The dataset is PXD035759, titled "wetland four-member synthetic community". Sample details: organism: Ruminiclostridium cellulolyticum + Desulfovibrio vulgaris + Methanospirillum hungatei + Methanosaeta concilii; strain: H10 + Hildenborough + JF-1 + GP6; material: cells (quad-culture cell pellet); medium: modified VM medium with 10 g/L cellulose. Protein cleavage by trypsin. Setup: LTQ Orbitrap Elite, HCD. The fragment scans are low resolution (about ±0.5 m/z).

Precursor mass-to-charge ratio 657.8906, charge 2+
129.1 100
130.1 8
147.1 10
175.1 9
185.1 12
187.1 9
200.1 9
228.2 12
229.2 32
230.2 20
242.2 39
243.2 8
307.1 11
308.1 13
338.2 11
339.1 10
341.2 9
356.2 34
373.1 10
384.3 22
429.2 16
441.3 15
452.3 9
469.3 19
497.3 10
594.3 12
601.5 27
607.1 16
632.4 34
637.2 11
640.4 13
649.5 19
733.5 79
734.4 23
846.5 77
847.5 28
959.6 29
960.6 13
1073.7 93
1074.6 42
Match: LKNIITGATVER
P(correct): 0.99
Formula: C57H103N17O18
Mass error: -0.0 ppm
Share of listed intensity explained: 60%
Cleavages seen: 7 of 11
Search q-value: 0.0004
Source protein: Elongation factor P (efp, B8I3C7)
Residues: 41-52
Neutral mass: 1313.767 Da
Order not fixed by the main ion series: G7-E11
Peak assignments: y1 (175.1); b2 (242.2); b3-H2O (338.2); b3 (356.2); a4 (441.3); b4-NH3 (452.3); b4 (469.3); y11^2+ (601.5); y6 (632.4); y7 (733.5); y7 iso1 (734.4); y8 (846.5); y8 iso1 (847.5); y9 (959.6); y9 iso1 (960.6); y10 (1073.7); y10 iso1 (1074.6)